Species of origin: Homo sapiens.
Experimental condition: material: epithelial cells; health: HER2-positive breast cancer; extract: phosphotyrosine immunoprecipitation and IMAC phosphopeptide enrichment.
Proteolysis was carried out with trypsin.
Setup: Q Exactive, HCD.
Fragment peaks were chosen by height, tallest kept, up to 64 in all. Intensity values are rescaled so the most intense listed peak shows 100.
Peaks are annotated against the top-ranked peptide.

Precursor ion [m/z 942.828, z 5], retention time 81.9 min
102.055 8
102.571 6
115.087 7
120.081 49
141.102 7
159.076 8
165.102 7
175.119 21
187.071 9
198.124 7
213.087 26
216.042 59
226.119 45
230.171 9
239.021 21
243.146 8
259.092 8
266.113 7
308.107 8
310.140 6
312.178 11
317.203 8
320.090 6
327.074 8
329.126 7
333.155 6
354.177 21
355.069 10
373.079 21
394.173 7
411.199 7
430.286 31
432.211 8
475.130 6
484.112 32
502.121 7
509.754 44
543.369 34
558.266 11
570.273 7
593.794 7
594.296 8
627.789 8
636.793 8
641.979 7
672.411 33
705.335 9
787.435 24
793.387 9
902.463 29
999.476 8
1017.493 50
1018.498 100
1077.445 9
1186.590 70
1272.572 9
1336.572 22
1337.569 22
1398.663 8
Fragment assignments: imm E at 102.055; imm F at 120.081; internal-DA-CO at 159.076; y1 at 175.119; internal-DA at 187.071; internal-PQ-CO at 198.124; internal-PD at 213.087; imm Y(ph) at 216.042; internal-PQ at 226.119; whole tag at 230.171; internal-EE at 259.092; internal-FC(cam) at 308.107; internal-PDP at 310.140; y2 at 312.178; b1 at 317.203; internal-DM(ox)G at 320.090; internal-QGF at 333.155; internal-PQQ at 354.177; internal-EY(ph)-H2O at 355.069; internal-EY(ph) at 373.079; internal-PQQG at 411.199; b2 at 430.286; y3-NH3 at 432.211; internal-EDDD at 475.130; internal-EEY(ph)-H2O at 484.112; internal-EEY(ph) at 502.121; y10++ at 509.754; b3 at 543.369; internal-PQQGF at 558.266; y12++ at 593.794; y12++ isotope at 594.296; b4 at 672.411; internal-PQQGFF at 705.335; b5 at 787.435; y7 at 793.387; b6 at 902.463; b7-H2O at 999.476; b7 at 1017.493; y10 at 1018.498; y12 at 1186.590; b10-CH4SO at 1272.572; b10 at 1336.572; b10 isotope at 1337.569; y14 at 1398.663
Suggested sequence: (tmt)-SLLEDDDM(ox)GDLVDAEEY(ph)LVPQQGFFC(cam)PDPAPGAGGMVHHR
Estimated confidence: 0.90
Lower-ranked matches: none in contention
Mods: a TMT 6/10/11-plex tag on the N-terminus, oxidation on M8, phosphorylation on Y17 and carbamidomethylation on C26
Chemical formula: C198[13C]4H303N51[15N]O70PS3
Matched intensity: 88%
Cleavages seen: 14 of 39
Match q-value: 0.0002
From protein: Receptor tyrosine-protein kinase erbB-2 (ERBB2, P04626)
Position in protein: 1007-1046
Stretches of unproven order: M8-D10, L11-C26, P27-D28, P29-A30, P31-A33, G34-H38